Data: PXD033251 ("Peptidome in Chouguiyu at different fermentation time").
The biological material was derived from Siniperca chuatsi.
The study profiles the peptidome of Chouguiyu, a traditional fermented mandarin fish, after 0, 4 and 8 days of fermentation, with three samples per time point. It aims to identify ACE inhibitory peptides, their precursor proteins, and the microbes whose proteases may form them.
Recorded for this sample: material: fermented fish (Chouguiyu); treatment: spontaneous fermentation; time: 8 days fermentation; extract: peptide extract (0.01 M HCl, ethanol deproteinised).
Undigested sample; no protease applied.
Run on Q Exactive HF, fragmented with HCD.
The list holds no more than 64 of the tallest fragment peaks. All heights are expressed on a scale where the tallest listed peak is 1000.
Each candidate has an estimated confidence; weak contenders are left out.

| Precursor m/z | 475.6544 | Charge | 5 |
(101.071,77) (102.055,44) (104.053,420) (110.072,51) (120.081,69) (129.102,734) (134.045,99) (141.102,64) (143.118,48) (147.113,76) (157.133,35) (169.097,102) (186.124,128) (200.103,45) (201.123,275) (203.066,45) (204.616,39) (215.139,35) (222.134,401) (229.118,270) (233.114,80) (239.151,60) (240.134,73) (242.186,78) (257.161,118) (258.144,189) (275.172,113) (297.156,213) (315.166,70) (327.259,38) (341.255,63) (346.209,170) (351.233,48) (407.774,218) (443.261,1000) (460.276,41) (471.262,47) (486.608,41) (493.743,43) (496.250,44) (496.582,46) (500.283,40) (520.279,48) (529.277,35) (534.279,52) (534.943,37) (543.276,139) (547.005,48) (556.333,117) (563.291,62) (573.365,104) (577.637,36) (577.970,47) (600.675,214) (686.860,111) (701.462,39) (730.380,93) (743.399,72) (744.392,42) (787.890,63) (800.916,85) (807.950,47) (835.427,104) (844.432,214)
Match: VEMEKKLEKGEAIDSMIPAQK
Probability: 90%
Could also be: -
Chemical formula: C102H176N26O34S2
Precursor error: +3.0 ppm
Share of listed intensity explained: 69%
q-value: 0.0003
Precursor neutral mass: 2373.236 Da
Order taken from the database: V1-E2, M3-A12, M16-I17
What each peak is: 101.071 [immonium Q], 102.055 [immonium E], 104.053 [immonium M], 129.102 [y1-H2O], 141.102 [internal PA-CO], 147.113 [y1], 169.097 [internal PA], 186.124 [internal KG], 200.103 [internal AQ], 201.123 [a2], 203.066 [internal DS], 222.134 [y4++], 229.118 [b2], 242.186 [internal KL], 257.161 [y2-H2O], 258.144 [y2-NH3], 275.172 [y2], 297.156 [internal PAQ], 315.166 [internal EKG], 346.209 [y3], 443.261 [y4], 534.279 [b14+++], 563.291 [b15+++], 686.860 [b12++], 743.399 [b13++], 800.916 [b14++], 835.427 [b15-H2O++], 844.432 [b15++]